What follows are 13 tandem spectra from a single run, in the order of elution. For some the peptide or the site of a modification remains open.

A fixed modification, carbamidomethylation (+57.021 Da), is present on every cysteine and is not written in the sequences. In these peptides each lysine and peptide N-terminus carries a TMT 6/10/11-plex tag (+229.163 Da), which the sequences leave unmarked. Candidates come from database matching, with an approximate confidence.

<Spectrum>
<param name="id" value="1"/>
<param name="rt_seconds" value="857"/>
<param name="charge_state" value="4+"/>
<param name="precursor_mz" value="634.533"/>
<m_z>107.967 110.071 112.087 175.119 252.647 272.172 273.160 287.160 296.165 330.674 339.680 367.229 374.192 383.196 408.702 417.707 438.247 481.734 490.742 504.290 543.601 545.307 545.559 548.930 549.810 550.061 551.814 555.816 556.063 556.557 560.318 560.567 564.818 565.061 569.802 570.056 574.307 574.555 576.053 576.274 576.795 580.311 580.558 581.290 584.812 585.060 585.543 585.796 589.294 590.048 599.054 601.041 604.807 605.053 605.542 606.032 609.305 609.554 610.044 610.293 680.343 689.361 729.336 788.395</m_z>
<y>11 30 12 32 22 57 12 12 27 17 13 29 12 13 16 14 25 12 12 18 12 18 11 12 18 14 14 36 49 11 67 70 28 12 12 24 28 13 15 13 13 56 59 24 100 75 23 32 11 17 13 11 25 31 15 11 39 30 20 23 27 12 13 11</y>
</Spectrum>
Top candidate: HHSSSSQSGSSIQRHS[Phospho]PS[Phospho]PR
Confidence in the match: tentative, 45%
Next best: HHSSSS[Phospho]QSGSSIQRHSPS[Phospho]PR, doubtful, 5%; HHSS[Phospho]SSQSGSSIQRHSPS[Phospho]PR, doubtful, 5%; HHSSS[Phospho]SQSGSSIQRHSPS[Phospho]PR, doubtful, 5%
Positional isomers that this scan does not fully resolve.
Identified fragments (best match): y1 +R = 175.119, y2 +P = 272.172, b1 +H = 367.229, b2 +H = 504.290, b2++ = 252.647, b3++ +S = 296.165, b4++ +S = 339.680, b5++ +S = 383.196, b7++ +SQ = 490.742, y4-H3PO4 = 438.247, y13-H3PO4++ = 729.336, b3-H2O++ = 287.160, b4-H2O++ = 330.674, b5-H2O++ = 374.192, b6-H2O++ = 417.707, b7-H2O++ = 481.734, prec-H3PO4++++ = 610.044, Imm-H = 110.071, Imm-R-NH3 = 112.087, prec-H3PO4++++ M+1 = 610.293

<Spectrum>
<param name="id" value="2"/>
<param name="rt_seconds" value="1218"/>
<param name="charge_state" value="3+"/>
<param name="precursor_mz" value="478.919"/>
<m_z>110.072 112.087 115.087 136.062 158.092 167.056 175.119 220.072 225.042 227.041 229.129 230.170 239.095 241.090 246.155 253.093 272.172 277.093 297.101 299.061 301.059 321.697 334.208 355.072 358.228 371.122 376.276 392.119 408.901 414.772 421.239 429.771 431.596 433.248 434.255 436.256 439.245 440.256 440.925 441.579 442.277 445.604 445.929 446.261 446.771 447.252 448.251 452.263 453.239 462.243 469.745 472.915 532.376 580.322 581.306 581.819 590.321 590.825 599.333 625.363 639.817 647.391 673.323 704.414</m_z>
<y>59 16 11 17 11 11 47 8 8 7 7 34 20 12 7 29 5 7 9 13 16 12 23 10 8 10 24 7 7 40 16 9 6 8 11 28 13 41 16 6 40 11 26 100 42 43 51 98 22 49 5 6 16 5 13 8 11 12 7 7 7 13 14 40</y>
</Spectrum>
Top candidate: QQRPSS[Phospho]PVAR
Confidence in the match: fairly confident, 90%
Next best: QQRPS[Phospho]SPVAR, doubtful, 5%
Positional isomers that this scan does not fully resolve.
Mods: phosphorylation on S6; Calculated mass: 1433.7343 Da
Identified fragments (best match): y1 +R = 175.119, y2 +A = 246.155, y4 +PV = 442.277, b1 +Q = 358.228, b3++ +QR = 321.697, y1-NH3 = 158.092, y2-NH3 = 229.129, b3-NH3 = 625.363, b6-H3PO4++ = 448.251, prec-H3PO4+++ = 446.261, prec-H2O+++ = 472.915, Imm-R-NH3 = 112.087, whole tag = 230.170

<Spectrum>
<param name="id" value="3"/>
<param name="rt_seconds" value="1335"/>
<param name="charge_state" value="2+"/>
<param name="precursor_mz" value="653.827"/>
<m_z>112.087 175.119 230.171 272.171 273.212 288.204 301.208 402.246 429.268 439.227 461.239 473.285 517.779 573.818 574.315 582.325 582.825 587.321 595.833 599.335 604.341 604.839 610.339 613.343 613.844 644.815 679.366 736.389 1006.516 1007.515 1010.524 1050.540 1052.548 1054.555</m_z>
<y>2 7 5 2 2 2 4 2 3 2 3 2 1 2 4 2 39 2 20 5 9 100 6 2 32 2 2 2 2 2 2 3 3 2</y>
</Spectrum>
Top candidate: AQTS[Phospho]HANLR
Confidence in the match: fairly confident, 85%
Next best: AQT[Phospho]SHANLR, doubtful, 15%
Positional isomers that this scan does not fully resolve.
Mods: phosphorylation on S4; Calculated mass: 1305.6394 Da
Identified fragments (best match): y1 +R = 175.119, y2 +L = 288.204, y3 +N = 402.246, y4 +A = 473.285, y5 +H = 610.339, b1 +A = 301.208, b2 +Q = 429.268, y6-H3PO4 = 679.366, b4-H3PO4 = 599.335, b5-H3PO4 = 736.389, b7-H3PO4++ = 461.239, b8-H3PO4++ = 517.779, a1 = 273.212, prec-H3PO4++ = 604.839, prec-H2O++ = 644.815, Imm-R-NH3 = 112.087, whole tag = 230.171

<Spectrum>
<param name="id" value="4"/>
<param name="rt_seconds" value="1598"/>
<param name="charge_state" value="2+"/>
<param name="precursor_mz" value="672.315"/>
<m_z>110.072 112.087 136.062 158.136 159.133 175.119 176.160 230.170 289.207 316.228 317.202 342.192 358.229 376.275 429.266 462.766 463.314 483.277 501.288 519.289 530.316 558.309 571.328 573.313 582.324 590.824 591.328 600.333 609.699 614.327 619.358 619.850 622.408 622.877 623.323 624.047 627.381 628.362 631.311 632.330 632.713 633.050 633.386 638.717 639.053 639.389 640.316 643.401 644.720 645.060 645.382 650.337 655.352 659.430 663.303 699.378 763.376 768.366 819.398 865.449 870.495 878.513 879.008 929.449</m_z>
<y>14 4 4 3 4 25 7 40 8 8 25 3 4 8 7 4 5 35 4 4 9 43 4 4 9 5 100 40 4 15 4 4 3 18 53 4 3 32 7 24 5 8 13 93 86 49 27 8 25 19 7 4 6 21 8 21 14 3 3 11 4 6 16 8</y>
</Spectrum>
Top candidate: SPS[Phospho]PM[Oxidation]GTSVR
Confidence in the match: fairly confident, 90%
Mods: phosphorylation on S3 and oxidation on M5; Calculated mass: 1342.6155 Da
Identified fragments: y1 +R = 175.119, y5 = 519.289, y7 +PM[Oxidation] = 763.376, b1 +S = 317.202, y7-CH4SO = 699.378, y9-H3PO4 = 929.449, b3-H3PO4 = 483.277, a1 = 289.207, prec-H3PO4++ = 623.323, prec-CH4SO++ = 640.316, prec-H2O++ = 663.303, Imm-R-NH3 = 112.087, whole tag = 230.170

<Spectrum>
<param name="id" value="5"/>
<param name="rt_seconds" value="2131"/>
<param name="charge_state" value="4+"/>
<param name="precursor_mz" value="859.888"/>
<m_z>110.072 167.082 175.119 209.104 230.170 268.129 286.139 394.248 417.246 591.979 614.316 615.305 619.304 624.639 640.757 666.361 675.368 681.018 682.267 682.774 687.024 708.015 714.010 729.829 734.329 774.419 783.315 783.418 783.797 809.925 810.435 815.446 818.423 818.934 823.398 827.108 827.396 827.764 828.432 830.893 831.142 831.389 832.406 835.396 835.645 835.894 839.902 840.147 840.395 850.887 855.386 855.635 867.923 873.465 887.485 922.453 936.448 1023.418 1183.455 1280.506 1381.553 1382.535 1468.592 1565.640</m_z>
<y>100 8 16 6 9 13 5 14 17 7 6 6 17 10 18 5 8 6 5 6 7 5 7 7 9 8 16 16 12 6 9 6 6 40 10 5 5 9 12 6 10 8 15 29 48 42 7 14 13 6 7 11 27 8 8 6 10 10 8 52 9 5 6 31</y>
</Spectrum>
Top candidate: MKS[Phospho]SSSVTTSEAHPSTPCSSDDSDLER
Confidence in the match: leaning, 70%
Next best: MKSS[Phospho]SSVTTSEAHPSTPCSSDDSDLER, doubtful, 10%; MKSSS[Phospho]SVTTSEAHPSTPCSSDDSDLER, doubtful, 5%; MKSSSS[Phospho]VTTSEAHPSTPCSSDDSDLER, doubtful, 5%
Positional isomers that this scan does not fully resolve.
Identified fragments (best match): y1 +R = 175.119, y3 +LE = 417.246, y5 +SD = 619.304, y6 +D = 734.329, y9 +SSD = 1023.418, y10 +C = 1183.455, y11 +P = 1280.506, y11++ = 640.757, y12 +T = 1381.553, y13 +S = 1468.592, y14 +P = 1565.640, y14++ = 783.315, b11++ = 832.406, b12++ +A = 867.923, b13++ +H = 936.448, b13+++ = 624.639, y12-NH3++ = 682.774, b3-H3PO4++ = 394.248, b7-H2O++ = 614.316, b11-H3PO4++ = 783.418, b11-H2O++ = 823.398, b12-H3PO4++ = 818.934, prec-H3PO4++++ = 835.396, prec-H2O++++ = 855.386, prec-NH3++++ = 855.635, AH internal = 209.104, PST-H2O internal = 268.129, PST internal = 286.139, Imm-H = 110.072, whole tag = 230.170, prec-H3PO4++++ M+1 = 835.645, prec-H3PO4++++ M+2 = 835.894

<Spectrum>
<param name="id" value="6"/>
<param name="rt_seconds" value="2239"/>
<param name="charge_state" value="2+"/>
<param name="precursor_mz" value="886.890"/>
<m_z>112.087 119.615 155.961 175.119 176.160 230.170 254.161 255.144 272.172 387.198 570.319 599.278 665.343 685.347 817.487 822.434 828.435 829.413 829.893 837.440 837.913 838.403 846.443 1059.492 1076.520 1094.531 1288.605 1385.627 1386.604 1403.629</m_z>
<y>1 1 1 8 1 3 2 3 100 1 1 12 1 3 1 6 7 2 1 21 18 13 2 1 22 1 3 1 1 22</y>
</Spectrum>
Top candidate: S[Phospho]RDDLYDPDDPR
Confidence in the match: confident, 99%
Mods: phosphorylation on S1; Calculated mass: 1771.7617 Da
Identified fragments: y1 +R = 175.119, y2 +P = 272.172, y3 +D = 387.198, y5 +PD = 599.278, y2-H2O = 254.161, y2-NH3 = 255.144, b3-H3PO4 = 570.319, b4-H3PO4 = 685.347, b7-H3PO4 = 1076.520, b9-H3PO4 = 1288.605, b10-H3PO4 = 1403.629, Imm-R-NH3 = 112.087, whole tag = 230.170

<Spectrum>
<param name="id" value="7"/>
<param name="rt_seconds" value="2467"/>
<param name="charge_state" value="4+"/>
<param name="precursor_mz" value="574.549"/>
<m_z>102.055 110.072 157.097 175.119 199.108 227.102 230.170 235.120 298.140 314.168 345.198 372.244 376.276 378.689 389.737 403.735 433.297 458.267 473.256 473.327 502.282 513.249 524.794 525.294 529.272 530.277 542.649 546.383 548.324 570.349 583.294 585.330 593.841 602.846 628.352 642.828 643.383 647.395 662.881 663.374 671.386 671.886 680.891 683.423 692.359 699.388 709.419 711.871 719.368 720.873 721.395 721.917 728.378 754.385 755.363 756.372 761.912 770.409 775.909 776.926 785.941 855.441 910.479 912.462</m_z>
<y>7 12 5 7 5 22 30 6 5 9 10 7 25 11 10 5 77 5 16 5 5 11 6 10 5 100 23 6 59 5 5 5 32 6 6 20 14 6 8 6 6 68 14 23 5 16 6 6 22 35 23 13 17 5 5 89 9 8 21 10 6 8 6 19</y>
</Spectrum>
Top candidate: DQGPEVGVSNRS[Phospho]LVDGK
Confidence in the match: leaning, 80%
Next best: DQGPEVGVS[Phospho]NRSLVDGK, doubtful, 20%
Positional isomers that this scan does not fully resolve.
Identified fragments (best match): y1 +K = 376.276, y2 +G = 433.297, y3 +D = 548.324, y4 +V = 647.395, y9++ = 642.828, y10++ +V = 692.359, y11++ +G = 720.873, y12++ +V = 770.409, b1 +D = 345.198, b2 +Q = 473.256, b3 +G = 530.277, b5 +PE = 756.372, b6 +V = 855.441, b7 +G = 912.462, y9-H3PO4++ = 593.841, y11-H3PO4++ = 671.886, y11-H2O++ = 711.871, y13-H3PO4++ = 785.941, b3-NH3 = 513.249, b12-H3PO4++ = 719.368, b13-H3PO4++ = 775.909, a3 = 502.282, a5 = 728.378, VG internal = 157.097, PE-CO internal = 199.108, PE internal = 227.102, Imm-E = 102.055, whole tag = 230.170

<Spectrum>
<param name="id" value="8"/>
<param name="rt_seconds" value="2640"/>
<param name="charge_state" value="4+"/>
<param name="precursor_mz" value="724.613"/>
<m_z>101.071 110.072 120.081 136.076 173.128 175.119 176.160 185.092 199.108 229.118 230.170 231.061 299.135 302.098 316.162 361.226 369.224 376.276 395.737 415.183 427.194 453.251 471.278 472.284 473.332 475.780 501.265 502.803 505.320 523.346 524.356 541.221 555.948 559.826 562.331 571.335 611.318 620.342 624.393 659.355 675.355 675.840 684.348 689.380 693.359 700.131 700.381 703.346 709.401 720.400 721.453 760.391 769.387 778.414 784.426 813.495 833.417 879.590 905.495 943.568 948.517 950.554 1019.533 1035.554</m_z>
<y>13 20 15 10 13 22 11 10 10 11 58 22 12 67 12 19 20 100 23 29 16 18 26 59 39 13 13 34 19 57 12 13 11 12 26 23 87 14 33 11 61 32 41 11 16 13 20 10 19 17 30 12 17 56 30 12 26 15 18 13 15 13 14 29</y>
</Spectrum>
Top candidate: EKTGS[Phospho]PTPSNQLNDS[Phospho]PTFK
Confidence in the match: fairly confident, 90%
Next best: EKT[Phospho]GSPTPSNQLNDS[Phospho]PTFK, doubtful, 5%
Positional isomers that this scan does not fully resolve.
Mods: phosphorylation on S5 and phosphorylation on S15; Calculated mass: 2894.4073 Da
Identified fragments (best match): y1 +K = 376.276, y2 +F = 523.346, y3 +T = 624.393, y4++ +P = 361.226, b10++ = 769.387, b11++ +Q = 833.417, y5-H3PO4++ = 395.737, y6-H3PO4 = 905.495, y6-H3PO4++ = 453.251, y7-H3PO4 = 1019.533, b5-H3PO4 = 943.568, b5-H3PO4++ = 472.284, b7-H3PO4++ = 571.335, b7-H2O++ = 611.318, b10-H3PO4++ = 720.400, b11-H3PO4++ = 784.426, PSN internal = 299.135, PSNQ internal = 427.194, Imm-Q = 101.071, Imm-F = 120.081, whole tag = 230.170

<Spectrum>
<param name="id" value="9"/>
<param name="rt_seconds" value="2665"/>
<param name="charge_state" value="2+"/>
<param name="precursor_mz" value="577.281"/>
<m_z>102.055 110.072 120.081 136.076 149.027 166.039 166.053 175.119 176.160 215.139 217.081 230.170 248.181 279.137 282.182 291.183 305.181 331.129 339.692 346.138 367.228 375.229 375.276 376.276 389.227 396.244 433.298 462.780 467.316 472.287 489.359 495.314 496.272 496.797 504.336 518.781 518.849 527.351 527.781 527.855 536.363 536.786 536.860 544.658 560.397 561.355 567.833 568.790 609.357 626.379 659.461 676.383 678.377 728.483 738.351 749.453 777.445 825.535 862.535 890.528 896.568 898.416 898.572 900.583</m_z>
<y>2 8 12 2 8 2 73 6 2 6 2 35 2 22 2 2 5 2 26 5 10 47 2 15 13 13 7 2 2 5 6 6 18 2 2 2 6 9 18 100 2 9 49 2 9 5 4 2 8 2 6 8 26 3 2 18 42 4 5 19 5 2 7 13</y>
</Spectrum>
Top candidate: HELS[Phospho]VIM[Oxidation]
Confidence in the match: fairly confident, 85%
Next best: HELS[Phospho]VLM[Oxidation], doubtful, 15%
The I/L forms fit the peaks equally well.
Mods: phosphorylation on S4 and oxidation on M7; Calculated mass: 1152.5453 Da
Identified fragments (best match): y1 +M[Oxidation] = 166.053, y2 +I = 279.137, b1 +H = 367.228, b2 +E = 496.272, b3 +L = 609.357, y2-CH4SO = 215.139, b4-H3PO4 = 678.377, b4-H3PO4++ = 339.692, b5-H3PO4 = 777.445, b5-H3PO4++ = 389.227, b6-H3PO4 = 890.528, Imm-E = 102.055, Imm-H = 110.072, whole tag = 230.170

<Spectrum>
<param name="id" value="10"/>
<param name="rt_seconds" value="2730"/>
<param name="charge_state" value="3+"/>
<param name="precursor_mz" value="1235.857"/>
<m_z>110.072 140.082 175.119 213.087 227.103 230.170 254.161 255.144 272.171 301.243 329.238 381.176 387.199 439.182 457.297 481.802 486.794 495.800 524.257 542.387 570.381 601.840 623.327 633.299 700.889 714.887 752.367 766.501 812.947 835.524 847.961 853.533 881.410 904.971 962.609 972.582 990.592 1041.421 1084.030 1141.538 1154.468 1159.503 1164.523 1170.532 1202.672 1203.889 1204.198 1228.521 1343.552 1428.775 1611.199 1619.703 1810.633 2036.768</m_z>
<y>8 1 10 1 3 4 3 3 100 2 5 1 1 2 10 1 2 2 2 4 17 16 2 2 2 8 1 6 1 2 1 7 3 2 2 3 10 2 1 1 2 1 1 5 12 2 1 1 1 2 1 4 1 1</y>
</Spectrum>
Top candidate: VQIPVSHPDPEPVS[Phospho]DNEDDS[Phospho]YDEEVHDPR
Confidence in the match: confident, 99%
Mods: phosphorylation on S14 and phosphorylation on S20; Calculated mass: 3704.5396 Da
Identified fragments: y1 +R = 175.119, y2 +P = 272.171, y3 +D = 387.199, y4 +H = 524.257, y5 +V = 623.327, y6 +E = 752.367, y7 +E = 881.410, y9 +YD = 1159.503, b1 +V = 329.238, b2 +Q = 457.297, b3 +I = 570.381, b5 +PV = 766.501, b6 +S = 853.533, b7 +H = 990.592, b7++ = 495.800, b9 +PD = 1202.672, b9++ = 601.840, b11 +PE = 1428.775, b11++ = 714.887, b13++ +PV = 812.947, y2-H2O = 254.161, y2-NH3 = 255.144, y10-H3PO4 = 1228.521, y11-H3PO4 = 1343.552, b6-H2O = 835.524, b7-H2O = 972.582, b7-H2O++ = 486.794, b15-H3PO4++ = 904.971, b18-H3PO4++ = 1084.030, b19-H3PO4++ = 1141.538, b26-H3PO4++ = 1611.199, a1 = 301.243, a3 = 542.387, PD internal = 213.087, PE internal = 227.103, PDPE internal = 439.182, PVSHPD internal = 633.299, Imm-H = 110.072, whole tag = 230.170

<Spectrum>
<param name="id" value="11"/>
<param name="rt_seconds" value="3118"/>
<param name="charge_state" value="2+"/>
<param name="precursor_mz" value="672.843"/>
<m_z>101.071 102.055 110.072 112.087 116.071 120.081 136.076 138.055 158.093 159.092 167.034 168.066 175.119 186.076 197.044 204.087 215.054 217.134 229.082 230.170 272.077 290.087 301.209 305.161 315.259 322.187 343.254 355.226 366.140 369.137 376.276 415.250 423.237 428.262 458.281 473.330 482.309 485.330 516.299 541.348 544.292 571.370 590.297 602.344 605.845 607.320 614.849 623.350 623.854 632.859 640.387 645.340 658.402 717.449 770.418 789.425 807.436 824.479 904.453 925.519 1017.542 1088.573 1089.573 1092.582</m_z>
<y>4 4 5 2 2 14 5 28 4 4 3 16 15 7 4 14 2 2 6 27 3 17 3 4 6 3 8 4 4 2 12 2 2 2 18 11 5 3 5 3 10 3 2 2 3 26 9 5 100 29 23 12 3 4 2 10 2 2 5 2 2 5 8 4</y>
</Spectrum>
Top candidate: IDIS[Phospho]PSTFR
Confidence in the match: confident, 99%
Mods: phosphorylation on S4; Calculated mass: 1343.6689 Da
Identified fragments: y1 +R = 175.119, y2 +F = 322.187, y3 +T = 423.237, y5 +PS = 607.320, b1 +I = 343.254, b2 +D = 458.281, b3 +I = 571.370, y1-NH3 = 158.093, y2-NH3 = 305.161, y5-NH3 = 590.297, y7-H3PO4 = 789.425, b4-H3PO4 = 640.387, b6-H3PO4 = 824.479, b7-H3PO4 = 925.519, a1 = 315.259, prec-H3PO4++ = 623.854, Imm-R-NH3 = 112.087, Imm-F = 120.081, whole tag = 230.170

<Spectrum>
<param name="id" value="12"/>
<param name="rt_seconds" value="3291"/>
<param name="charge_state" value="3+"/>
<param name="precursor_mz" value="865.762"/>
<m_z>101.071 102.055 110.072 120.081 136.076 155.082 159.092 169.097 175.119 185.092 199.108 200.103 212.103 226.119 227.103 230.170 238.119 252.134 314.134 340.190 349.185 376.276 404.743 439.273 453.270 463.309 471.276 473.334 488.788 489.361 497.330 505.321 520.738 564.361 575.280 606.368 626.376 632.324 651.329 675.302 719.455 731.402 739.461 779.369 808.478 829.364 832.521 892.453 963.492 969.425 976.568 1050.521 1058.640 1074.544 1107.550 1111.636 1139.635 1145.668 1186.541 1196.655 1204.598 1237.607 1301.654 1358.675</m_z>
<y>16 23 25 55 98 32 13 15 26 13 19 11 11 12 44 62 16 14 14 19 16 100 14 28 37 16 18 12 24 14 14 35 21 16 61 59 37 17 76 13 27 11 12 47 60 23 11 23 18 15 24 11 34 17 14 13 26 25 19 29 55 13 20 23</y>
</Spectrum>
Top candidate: GPLELS[Phospho]PAYGPPGSALGFPESSR
Confidence in the match: confident, 99%
Mods: phosphorylation on S6; Calculated mass: 2594.2621 Da
Identified fragments: y1 +R = 175.119, y3 +SS = 349.185, y5 +PE = 575.280, y7 +GF = 779.369, y8 +L = 892.453, y9 +A = 963.492, y10 +S = 1050.521, y11 +G = 1107.550, y12 +P = 1204.598, y13 +P = 1301.654, y13++ = 651.329, y14 +G = 1358.675, b3 +GPL = 497.330, b4 +E = 626.376, b5 +L = 739.461, b8 +S[Phospho]PA = 1074.544, b9 +Y = 1237.607, b6-H3PO4 = 808.478, b8-H3PO4 = 976.568, b9-H3PO4 = 1139.635, b10-H3PO4 = 1196.655, GP internal = 155.082, PA internal = 169.097, PE-CO internal = 199.108, PE internal = 227.103, GPP internal = 252.134, PES internal = 314.134, PLE internal = 340.190, PLEL internal = 453.270, Imm-E = 102.055, Imm-F = 120.081, Imm-Y = 136.076, whole tag = 230.170

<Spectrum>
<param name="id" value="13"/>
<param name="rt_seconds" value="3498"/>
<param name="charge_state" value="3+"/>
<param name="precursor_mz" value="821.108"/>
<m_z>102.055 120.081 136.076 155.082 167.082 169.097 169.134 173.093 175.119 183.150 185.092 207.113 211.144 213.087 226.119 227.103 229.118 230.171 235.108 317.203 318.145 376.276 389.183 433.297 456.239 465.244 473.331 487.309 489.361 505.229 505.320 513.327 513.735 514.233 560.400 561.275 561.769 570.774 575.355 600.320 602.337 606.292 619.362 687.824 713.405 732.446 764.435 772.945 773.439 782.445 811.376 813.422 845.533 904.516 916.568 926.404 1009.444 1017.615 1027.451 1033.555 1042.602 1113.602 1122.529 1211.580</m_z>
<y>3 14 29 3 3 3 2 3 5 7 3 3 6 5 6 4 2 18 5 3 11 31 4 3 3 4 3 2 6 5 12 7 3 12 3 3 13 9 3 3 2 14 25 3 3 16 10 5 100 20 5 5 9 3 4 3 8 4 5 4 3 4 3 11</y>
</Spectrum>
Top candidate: TIS[Phospho]AQDTLAYATALLNEK
Confidence in the match: tentative, 50%
Next best: TISAQDT[Phospho]LAYATALLNEK, doubtful, 30%; T[Phospho]ISAQDTLAYATALLNEK, doubtful, 5%
Positional isomers that this scan does not fully resolve.
Identified fragments (best match): y1 +K = 376.276, y2 +E = 505.320, y3 +N = 619.362, y4 +L = 732.446, y5 +L = 845.533, y6 +A = 916.568, y7 +T = 1017.615, y2-H2O = 487.309, y3-NH3 = 602.337, b3-H3PO4 = 513.327, b7-NH3 = 1009.444, b8-NH3 = 1122.529, Imm-E = 102.055, Imm-Y = 136.076, whole tag = 230.171

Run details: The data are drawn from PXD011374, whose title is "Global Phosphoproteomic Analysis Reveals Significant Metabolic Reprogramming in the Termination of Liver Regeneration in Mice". Species of origin: Mus musculus. Sample details: material: liver; extract: phosphopeptides (IMAC enrichment). Protein digestion was performed with trypsin. The instrument was Q Exactive Plus, and the fragmentation method was HCD.